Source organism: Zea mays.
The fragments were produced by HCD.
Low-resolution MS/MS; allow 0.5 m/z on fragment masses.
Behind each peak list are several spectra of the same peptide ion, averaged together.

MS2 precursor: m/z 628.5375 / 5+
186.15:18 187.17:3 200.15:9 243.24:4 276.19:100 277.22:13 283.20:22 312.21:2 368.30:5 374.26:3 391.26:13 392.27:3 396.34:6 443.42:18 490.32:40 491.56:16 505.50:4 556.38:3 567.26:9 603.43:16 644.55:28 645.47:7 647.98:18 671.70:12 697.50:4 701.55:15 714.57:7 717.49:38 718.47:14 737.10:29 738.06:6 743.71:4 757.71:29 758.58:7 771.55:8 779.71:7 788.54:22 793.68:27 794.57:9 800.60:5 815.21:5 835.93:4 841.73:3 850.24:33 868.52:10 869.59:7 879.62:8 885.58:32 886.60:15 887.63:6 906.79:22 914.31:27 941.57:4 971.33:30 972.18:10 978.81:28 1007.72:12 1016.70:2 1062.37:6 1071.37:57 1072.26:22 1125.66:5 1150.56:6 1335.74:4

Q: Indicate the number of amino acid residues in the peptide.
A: 28 residues long.

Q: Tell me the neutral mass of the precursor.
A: 3137.651 Da; that is (m/z − 1.00728) times 5.

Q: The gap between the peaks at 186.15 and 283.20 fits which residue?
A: The residue mass of proline (P) is 97.05, which matches the gap of 97.05.

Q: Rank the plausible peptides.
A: GKPGYEHLNEPLHILIEAELPANIVDTR (confident)

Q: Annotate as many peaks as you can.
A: [(186.15, "b2"), (276.19, "y2"), (283.20, "b3"), (374.26, "y3-NH3"), (391.26, "y3"), (392.27, "y3 isotope"), (443.42, "y8++"), (490.32, "y4"), (567.26, "b15+++"), (603.43, "y5"), (647.98, "b17+++"), (671.70, "b18+++"), (717.49, "y6"), (718.47, "y6 isotope"), (737.10, "b13++"), (771.55, "y7-NH3"), (788.54, "y7"), (793.68, "b14++"), (850.24, "b15++"), (868.52, "y8-NH3"), (869.59, "y8-NH3 isotope"), (885.58, "y8"), (886.60, "y8 isotope"), (906.79, "b16++"), (971.33, "b17++"), (1007.72, "y18++"), (1071.37, "b19++"), (1125.66, "b10"), (1335.74, "b12")]

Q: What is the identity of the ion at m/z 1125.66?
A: At m/z 1125.66 the ion is b10, which denotes the first 10 residues (GKPGYEHLNE), charge 1+.

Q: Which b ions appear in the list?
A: b2, b3, b10, b12, b13, b14, b15, b16, b17, b18 and b19.

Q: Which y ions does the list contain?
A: y2, y3, y4, y5, y6, y7, y8 and y18.

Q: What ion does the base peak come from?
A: Peak at m/z 276.19, assigned y2: the last 2 residues (TR), charge 1+.